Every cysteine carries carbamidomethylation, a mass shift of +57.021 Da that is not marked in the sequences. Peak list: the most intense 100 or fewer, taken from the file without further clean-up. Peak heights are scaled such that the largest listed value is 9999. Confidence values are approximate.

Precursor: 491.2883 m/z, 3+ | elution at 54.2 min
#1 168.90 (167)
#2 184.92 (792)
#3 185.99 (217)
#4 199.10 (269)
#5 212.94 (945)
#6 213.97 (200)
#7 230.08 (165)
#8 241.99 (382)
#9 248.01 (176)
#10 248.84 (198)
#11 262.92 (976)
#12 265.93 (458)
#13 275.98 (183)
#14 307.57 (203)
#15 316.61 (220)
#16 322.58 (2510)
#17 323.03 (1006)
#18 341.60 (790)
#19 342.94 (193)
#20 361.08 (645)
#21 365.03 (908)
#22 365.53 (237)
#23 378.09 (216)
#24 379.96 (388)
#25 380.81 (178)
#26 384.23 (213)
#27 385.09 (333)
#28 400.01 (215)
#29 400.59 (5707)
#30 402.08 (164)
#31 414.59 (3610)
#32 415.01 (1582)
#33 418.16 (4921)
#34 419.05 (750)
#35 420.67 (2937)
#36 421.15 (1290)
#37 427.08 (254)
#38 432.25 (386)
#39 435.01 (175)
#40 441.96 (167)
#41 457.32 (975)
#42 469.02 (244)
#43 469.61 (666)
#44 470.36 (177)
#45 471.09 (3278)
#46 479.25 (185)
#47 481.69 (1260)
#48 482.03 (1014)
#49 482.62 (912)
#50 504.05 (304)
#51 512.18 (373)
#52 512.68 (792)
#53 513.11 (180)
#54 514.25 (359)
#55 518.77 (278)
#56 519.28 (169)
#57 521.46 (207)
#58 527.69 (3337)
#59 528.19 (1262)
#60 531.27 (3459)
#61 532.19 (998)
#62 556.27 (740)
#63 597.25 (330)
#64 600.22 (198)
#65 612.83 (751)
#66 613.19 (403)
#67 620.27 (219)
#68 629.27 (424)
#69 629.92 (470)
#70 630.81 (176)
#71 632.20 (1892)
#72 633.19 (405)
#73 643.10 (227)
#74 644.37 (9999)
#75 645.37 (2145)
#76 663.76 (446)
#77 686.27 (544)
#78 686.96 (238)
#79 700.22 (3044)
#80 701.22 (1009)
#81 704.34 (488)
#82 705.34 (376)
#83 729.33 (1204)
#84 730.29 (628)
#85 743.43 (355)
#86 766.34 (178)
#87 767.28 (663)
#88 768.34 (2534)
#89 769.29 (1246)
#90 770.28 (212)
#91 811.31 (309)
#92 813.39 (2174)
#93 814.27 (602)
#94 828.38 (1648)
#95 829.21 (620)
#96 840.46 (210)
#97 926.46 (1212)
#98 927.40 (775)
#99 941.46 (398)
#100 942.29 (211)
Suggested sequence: KPAYGDPVLLGITK (prob. 0.99)
Modifications: none
Calculated mass: 1470.8446 Da
Precursor error: -1.0 ppm
Bonds covered: 7 of 13
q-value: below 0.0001
Neutral mass: 1470.843 Da
Order not shown by the fragments: K1-D6, T13-K14
Fragment ions: y6++ 322.58, b7++ 365.03, b8++ 414.59, y4 418.16, y4 isotope 419.05, y8++ 420.67, b9++ 471.09, y5-NH3 514.25, b10++ 527.69, y5 531.27, y5 isotope 532.19, b11++ 556.27, b12++ 612.83, b6 632.20, b6 isotope 633.19, y6 644.37, y6 isotope 645.37, b7 729.33, b7 isotope 730.29, y7 743.43, b8 828.38, b8 isotope 829.21, y8 840.46, b9 941.46, b9 isotope 942.29

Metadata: Sample organism: Rhizobium cf. leguminosarum. The study examines how Rhizobium leguminosarum metabolises sulfoquinovose by comparing whole-cell proteomes of cultures grown with and without sulfoquinovose. Five biological replicates per growth condition were analysed by label-free quantification. Sample details: material: whole cell lysate; treatment: sulfoquinovose. The digestion used trypsin. The measurements used LTQ Orbitrap Elite as the mass spectrometer and CID for fragmentation. Fragment masses are of low resolution, good to about 0.5 m/z.